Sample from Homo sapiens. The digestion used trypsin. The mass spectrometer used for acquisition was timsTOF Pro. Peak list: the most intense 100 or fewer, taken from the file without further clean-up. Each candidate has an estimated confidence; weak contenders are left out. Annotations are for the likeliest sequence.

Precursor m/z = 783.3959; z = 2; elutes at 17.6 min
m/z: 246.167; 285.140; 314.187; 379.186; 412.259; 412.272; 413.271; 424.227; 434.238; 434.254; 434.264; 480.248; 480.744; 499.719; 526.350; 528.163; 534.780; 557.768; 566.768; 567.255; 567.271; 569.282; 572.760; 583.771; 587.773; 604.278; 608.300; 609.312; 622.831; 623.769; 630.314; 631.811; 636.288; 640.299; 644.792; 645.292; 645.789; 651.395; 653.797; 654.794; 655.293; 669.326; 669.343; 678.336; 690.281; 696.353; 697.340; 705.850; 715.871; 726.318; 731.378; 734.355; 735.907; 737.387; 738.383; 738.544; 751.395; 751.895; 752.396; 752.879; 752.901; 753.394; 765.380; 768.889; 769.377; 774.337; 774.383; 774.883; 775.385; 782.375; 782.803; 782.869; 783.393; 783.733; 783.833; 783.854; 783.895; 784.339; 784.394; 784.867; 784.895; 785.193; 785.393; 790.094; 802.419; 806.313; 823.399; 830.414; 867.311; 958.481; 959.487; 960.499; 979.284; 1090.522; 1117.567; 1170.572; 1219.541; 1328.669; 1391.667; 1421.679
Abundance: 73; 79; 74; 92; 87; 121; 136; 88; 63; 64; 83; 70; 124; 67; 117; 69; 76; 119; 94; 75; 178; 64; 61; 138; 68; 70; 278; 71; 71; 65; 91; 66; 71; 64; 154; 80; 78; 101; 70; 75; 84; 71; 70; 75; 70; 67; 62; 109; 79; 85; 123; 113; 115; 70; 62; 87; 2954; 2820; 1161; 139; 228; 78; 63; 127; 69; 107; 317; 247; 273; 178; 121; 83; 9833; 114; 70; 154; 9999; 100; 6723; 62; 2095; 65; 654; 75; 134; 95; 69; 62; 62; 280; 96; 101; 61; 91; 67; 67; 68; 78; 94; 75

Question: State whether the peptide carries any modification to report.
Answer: Yes, list oxidation on M7 and propionamide on C10.

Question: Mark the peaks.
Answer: 434.264 (y(4)) | 608.300 (y(5) +C(pam)) | 823.399 (y(7) +SQ) | 412.272 (b(4)) | 830.414 (b(8)) | 958.481 (b(9) +Q) | 566.768 (b(10)^2 +C(pam)) | 1219.541 (b(11) +S) | 653.797 (b(12)^2 +S) | 1090.522 (y(10)-64) | 1391.667 (y(12)-18) | 696.353 (y(12)-18^2) | 557.768 (b(10)-18^2) | 644.792 (b(12)-18^2) | 751.395 (precursor-64^2) | 774.383 (precursor-18^2) | 783.393 (precursor^2) | 645.292 (b(12)-18^2 isotope) | 645.789 (b(12)-18^2 2nd isotope) | 751.895 (precursor-64^2 isotope) | 752.396 (precursor-64^2 2nd isotope) | 752.901 (precursor-64^2 3rd isotope) | 774.883 (precursor-18^2 isotope) | 775.385 (precursor-18^2 2nd isotope) | 959.487 (b(9) isotope)

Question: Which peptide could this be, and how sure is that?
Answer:
1. GVVRPSM(ox)SQC(pam)SSLK [99%]

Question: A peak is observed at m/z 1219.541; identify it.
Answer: Peak m/z 1219.541 -> b(11): the first 11 residues (GVVRPSMSQCS), charge 1+.

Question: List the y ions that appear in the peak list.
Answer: y4, y5 and y7.

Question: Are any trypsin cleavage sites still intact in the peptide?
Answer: None were missed.

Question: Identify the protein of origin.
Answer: IQ motif and SEC7 domain-containing protein 1 (IQSEC1, Q6DN90), residues 881 to 894.